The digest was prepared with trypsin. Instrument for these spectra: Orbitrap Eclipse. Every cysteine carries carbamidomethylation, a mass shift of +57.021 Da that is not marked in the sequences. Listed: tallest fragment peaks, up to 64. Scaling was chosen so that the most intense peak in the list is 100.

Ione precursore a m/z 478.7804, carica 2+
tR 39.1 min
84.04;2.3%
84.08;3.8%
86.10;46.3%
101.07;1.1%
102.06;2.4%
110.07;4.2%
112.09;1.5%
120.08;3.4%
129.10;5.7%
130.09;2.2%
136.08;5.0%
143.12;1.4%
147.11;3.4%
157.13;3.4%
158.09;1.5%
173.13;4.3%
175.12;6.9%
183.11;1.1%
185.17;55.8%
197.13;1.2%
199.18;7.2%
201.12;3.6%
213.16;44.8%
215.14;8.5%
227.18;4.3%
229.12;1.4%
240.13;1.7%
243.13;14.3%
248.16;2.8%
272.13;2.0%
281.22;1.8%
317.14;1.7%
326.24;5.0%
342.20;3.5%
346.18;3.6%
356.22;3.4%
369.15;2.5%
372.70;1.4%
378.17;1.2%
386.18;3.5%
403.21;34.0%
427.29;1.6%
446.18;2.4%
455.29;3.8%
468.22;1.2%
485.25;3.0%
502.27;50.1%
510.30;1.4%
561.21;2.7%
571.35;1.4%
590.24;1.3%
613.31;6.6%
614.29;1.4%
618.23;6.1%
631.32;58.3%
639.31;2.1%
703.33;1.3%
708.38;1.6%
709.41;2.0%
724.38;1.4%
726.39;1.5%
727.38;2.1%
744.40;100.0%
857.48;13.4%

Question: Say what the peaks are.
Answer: 175.12 -> y1; 346.18 -> y3; 403.21 -> y4; 502.27 -> y5; 631.32 -> y6; 744.40 -> y7; 372.70 -> y7^2; 857.48 -> y8; 213.16 -> b2; 326.24 -> b3; 455.29 -> b4; 158.09 -> y1-NH3; 272.13 -> y2-NH3; 386.18 -> y4-NH3; 485.25 -> y5-NH3; 613.31 -> y6-H2O; 614.29 -> y6-NH3; 726.39 -> y7-H2O; 727.38 -> y7-NH3; 185.17 -> a2; 427.29 -> a4; 199.18 -> int LL-CO; 201.12 -> int EV-CO; 215.14 -> int LE-CO; 227.18 -> int LL; 229.12 -> int EV; 243.13 -> int LE; 342.20 -> int LEV; 356.22 -> int LLE; 84.04 -> imm. E-H2O; 86.10 -> imm. L/I; 102.06 -> imm. E; 112.09 -> imm. R-NH3

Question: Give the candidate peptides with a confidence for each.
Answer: VLLEVGGNR
Confidence in the match: very strong, 99%
Runners-up: none

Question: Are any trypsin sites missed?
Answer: Missed cleavages: none.

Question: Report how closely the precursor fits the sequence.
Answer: The expected m/z is 478.7798, making the error +1.2 ppm.